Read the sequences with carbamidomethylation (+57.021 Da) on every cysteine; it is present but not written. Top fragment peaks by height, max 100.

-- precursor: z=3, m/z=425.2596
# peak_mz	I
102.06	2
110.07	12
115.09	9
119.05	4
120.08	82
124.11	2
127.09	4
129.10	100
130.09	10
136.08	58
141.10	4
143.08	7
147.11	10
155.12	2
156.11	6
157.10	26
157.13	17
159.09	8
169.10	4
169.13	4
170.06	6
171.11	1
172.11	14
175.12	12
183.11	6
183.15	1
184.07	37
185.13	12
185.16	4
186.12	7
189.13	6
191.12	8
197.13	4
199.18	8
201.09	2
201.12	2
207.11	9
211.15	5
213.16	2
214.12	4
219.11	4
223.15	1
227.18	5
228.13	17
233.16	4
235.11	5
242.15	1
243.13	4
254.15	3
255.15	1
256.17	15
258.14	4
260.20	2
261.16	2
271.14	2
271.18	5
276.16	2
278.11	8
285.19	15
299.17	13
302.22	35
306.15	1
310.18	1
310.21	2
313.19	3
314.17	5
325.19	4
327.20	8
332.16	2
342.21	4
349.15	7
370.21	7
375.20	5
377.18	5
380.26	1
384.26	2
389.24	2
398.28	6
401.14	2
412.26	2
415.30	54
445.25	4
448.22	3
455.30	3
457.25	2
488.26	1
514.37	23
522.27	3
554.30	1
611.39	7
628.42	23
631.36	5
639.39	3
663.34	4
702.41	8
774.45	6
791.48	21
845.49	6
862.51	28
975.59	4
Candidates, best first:
1. GVAAIAYNVLLR[Methyl] (fairly confident)
Modifications: methylation on R12
Mass error: +1.2 ppm
Bonds covered: 10 of 11
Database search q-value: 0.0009
Observed mass: 1272.757 Da
Fragment annotation: 115.09 is int(AA-CO) | 129.10 is a2 | 136.08 is imm. Y | 143.08 is int(AA) | 157.10 is b2 | 157.13 is int(AI-CO) | 171.11 is int(VA) | 172.11 is y1-NH3 | 185.13 is int(AI) | 185.16 is int(VL-CO) | 186.12 is int(NV-CO) | 189.13 is y1 | 199.18 is int(LL-CO) | 207.11 is int(AY-CO) | 213.16 is int(VL) | 214.12 is int(NV) | 227.18 is int(LL) | 228.13 is b3 | 235.11 is int(AY) | 242.15 is int(VAA) | 256.17 is int(AAI) | 271.18 is a4 | 278.11 is int(YN) | 285.19 is y2-NH3 | 299.17 is b4 | 302.22 is y2 | 327.20 is int(NVL) | 349.15 is int(AYN) | 377.18 is int(YNV) | 384.26 is a5 | 412.26 is b5 | 415.30 is y3 | 448.22 is int(AYNV) | 514.37 is y4 | 611.39 is y5-NH3 | 628.42 is y5 | 774.45 is y6-NH3 | 791.48 is y6 | 845.49 is y7-NH3 | 862.51 is y7

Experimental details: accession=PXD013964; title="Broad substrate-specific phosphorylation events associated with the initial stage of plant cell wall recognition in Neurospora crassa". In terms of species, the sample is from Neurospora crassa. Recorded for this sample: strain: FGSC 2489; genotype: wild type; medium: Vogel's salts, pre-grown on 2% sucrose; treatment: D-galacturonic acid + L-rhamnose; dose: 1 mM each; time: 2 minute. Protein digestion was performed with trypsin. Mass spectrometer: Q Exactive.